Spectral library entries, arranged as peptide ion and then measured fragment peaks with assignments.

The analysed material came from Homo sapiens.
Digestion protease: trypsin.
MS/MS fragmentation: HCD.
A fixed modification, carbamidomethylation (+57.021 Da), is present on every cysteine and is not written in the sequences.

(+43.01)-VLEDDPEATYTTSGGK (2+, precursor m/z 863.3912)
100.764 [0.064]
103.114 [0.053]
105.326 [0.061]
115.087 [0.290] (a(1))
134.227 [0.071]
136.075 [0.053] (imm(Y))
138.055 [0.068]
143.082 [0.534] (b(1))
143.249 [0.064]
147.416 [0.061]
148.461 [0.064]
169.134 [0.078]
185.164 [0.063]
186.076 [0.068]
199.180 [0.086]
204.086 [0.257]
213.159 [0.091]
226.119 [0.248]
227.104 [0.081] (int(PE))
243.134 [0.368] (int(LE))
244.092 [0.069]
256.166 [0.553] (b(2))
256.177 [0.061]
259.103 [0.098]
261.156 [0.079] (y(3))
304.950 [0.061]
325.150 [0.070]
348.189 [0.112] (y(4))
358.161 [0.246] (int(LED))
370.198 [0.339]
381.223 [0.638]
393.222 [0.062]
473.188 [0.399] (int(LEDD))
473.225 [0.070]
476.211 [0.089]
482.227 [0.091] (b(4)-H2O)
548.800 [0.091]
550.282 [0.118] (y(6))
556.265 [0.139] (y(11)^2)
613.779 [0.078] (y(12)^2)
658.011 [0.081]
683.057 [0.067]
707.354 [0.084]
713.342 [0.147] (y(7))
739.778 [0.078]
791.321 [0.075]
792.358 [0.099] (y(15)^2)
814.252 [0.073]
814.392 [0.118] (y(8))
817.484 [0.090]
829.396 [0.077]
831.880 [0.233]
842.449 [0.078]
885.428 [0.277] (y(9))
901.761 [0.074]
1096.586 [0.093]
1111.526 [1.000] (y(11))
1130.623 [0.100]
1226.549 [0.101] (y(12))
1341.571 [0.370] (y(13))
1470.621 [0.108] (y(14))
1668.785 [0.082]
1742.431 [0.082]
Assignment confidence: 99%

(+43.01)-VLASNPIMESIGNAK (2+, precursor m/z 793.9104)
101.071 [0.060]
104.053 [0.080] (imm(M))
115.087 [0.267] (a(1))
120.081 [0.345]
129.103 [0.090] (y(1)-H2O)
135.088 [0.215]
143.082 [0.403] (b(1))
147.113 [0.094] (y(1))
163.087 [0.072]
183.149 [0.119] (int(PI-CO))
185.128 [0.086] (int(LA))
191.081 [0.251]
211.144 [0.092] (int(PI))
212.102 [0.069] (int(NP))
218.149 [0.057] (y(2))
224.772 [0.098]
243.109 [0.059] (int(GNA))
254.152 [0.068]
256.165 [1.000] (b(2))
264.097 [0.074]
275.172 [0.072]
299.100 [0.093]
322.122 [0.212]
327.203 [0.618] (b(3))
343.162 [0.065]
355.160 [0.078]
363.167 [0.061]
370.172 [0.063] (int(ASNP))
386.204 [0.068] (int(LASN))
389.214 [0.080] (y(4))
396.225 [0.108] (b(4)-H2O)
411.186 [0.057]
413.130 [0.065]
414.234 [0.081] (b(4))
489.209 [0.073]
499.126 [0.062]
502.299 [0.058] (y(5))
530.278 [0.070] (y(10)^2)
536.235 [0.061]
536.274 [0.067]
544.169 [0.068]
553.260 [0.062]
589.330 [0.198] (y(6))
692.208 [0.063]
713.870 [0.079] (y(14)-H2O^2)
718.372 [0.094] (y(7))
735.922 [0.070]
849.410 [0.092] (y(8))
850.435 [0.060]
914.455 [0.098]
917.554 [0.287]
975.547 [0.118]
1015.556 [0.088]
1059.551 [0.764] (y(10))
1173.594 [0.241] (y(11))
1192.577 [0.069]
1224.667 [0.199]
1245.933 [0.060]
1260.619 [0.329] (y(12))
1262.627 [0.091]
1327.594 [0.058]
1331.657 [0.084] (y(13))
1387.055 [0.057]
1460.028 [0.067]
Assignment confidence: 90%

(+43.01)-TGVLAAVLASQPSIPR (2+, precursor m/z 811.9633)
101.071 [0.039] (imm(Q))
104.053 [0.035]
115.050 [0.022]
120.081 [0.064]
129.102 [0.023]
136.076 [0.081]
158.056 [0.036]
183.149 [0.042] (int(IP-CO))
184.072 [0.022] (b(2)-H2O)
211.144 [0.048] (int(IP))
263.139 [1.000]
271.140 [0.032]
272.171 [0.253] (y(2))
273.155 [0.053] (a(3))
278.113 [0.053]
301.150 [0.234] (b(3))
328.223 [0.078]
357.177 [0.052]
362.138 [0.052]
364.186 [0.097]
377.182 [0.042]
414.234 [0.189] (b(4))
422.286 [0.048]
433.176 [0.042]
442.266 [0.021]
485.271 [0.221] (b(5))
498.291 [0.028]
502.196 [0.066]
520.206 [0.026]
556.309 [0.292] (b(6))
569.340 [0.241] (y(5))
605.294 [0.032]
615.281 [0.042]
655.378 [0.227] (b(7))
697.397 [0.078] (y(6))
699.367 [0.021]
722.006 [0.026]
755.868 [0.038]
768.461 [0.099] (b(8))
784.431 [0.193] (y(7))
798.408 [0.028]
839.500 [0.047] (b(9))
844.461 [0.039]
855.467 [0.200] (y(8))
863.424 [0.051]
868.875 [0.037]
925.417 [0.023]
968.552 [0.213] (y(9))
981.955 [0.026]
982.465 [0.045]
991.533 [0.051]
1031.548 [0.030]
1059.539 [0.024]
1067.620 [0.096] (y(10))
1102.598 [0.034]
1128.565 [0.025]
1138.658 [0.108] (y(11))
1191.649 [0.034]
1209.695 [0.055] (y(12))
1231.632 [0.046]
1262.679 [0.022]
1342.696 [0.029]
1343.706 [0.033]
1360.696 [0.023]
Assignment confidence: 99%